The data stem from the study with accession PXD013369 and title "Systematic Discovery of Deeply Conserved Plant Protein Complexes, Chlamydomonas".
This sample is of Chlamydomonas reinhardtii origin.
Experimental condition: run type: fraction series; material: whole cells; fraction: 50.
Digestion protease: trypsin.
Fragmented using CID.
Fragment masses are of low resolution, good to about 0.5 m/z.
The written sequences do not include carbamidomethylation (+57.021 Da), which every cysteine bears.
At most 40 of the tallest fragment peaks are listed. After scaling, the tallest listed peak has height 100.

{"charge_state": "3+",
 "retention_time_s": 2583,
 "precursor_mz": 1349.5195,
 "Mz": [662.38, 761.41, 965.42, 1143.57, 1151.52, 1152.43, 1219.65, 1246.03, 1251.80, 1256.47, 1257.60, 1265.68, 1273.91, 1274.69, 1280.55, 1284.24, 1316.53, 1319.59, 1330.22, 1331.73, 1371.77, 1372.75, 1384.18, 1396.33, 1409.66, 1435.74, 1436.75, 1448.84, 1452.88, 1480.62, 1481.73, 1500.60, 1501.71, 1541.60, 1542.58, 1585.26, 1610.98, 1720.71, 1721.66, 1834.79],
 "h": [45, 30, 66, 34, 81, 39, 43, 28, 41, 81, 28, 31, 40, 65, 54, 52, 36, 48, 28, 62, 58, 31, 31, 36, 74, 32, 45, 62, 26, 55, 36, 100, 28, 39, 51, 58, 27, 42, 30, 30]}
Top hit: RPDEEEEEELDEGYNDEDDEEAEEGEGFGEENGQK
Conf.: highly likely, 90%
Chemical formula: C162H232N42O80 | Monoisotopic mass: 4045.5377 Da | Backbone bonds with an ion: 12 of 34 | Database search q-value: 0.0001 | Protein match: PPM-type phosphatase domain-containing protein (CHLRE_04g212300v5, A0A2K3DTX8) | Position in protein: 713-747 | Taxon: Chlamydomonas reinhardtii | Stretches of unproven order: R1-E9, D11-E12, G13-Y14, D16-E20, G25-E26, G27-F28, G29-K35
Ions assigned: {"y(7)": 761.41, "y(9)": 965.42, "b(9)": 1143.57, "y(11)": 1151.52, "y(11) 13C": 1152.43, "b(20)++": 1219.65, "b(10)": 1256.47, "b(10) 13C": 1257.60, "y(23)++": 1273.91, "y(12)": 1280.55, "b(21)++": 1284.24, "b(22)++": 1319.59, "y(24)-NH3++": 1330.22, "b(23)++": 1384.18, "y(25)++": 1396.33, "y(13)": 1409.66, "b(24)++": 1448.84, "y(26)++": 1452.88, "y(14)": 1480.62, "y(14) 13C": 1481.73, "b(12)": 1500.60, "b(12) 13C": 1501.71, "b(26)++": 1541.60, "b(14)": 1720.71, "b(15)": 1834.79}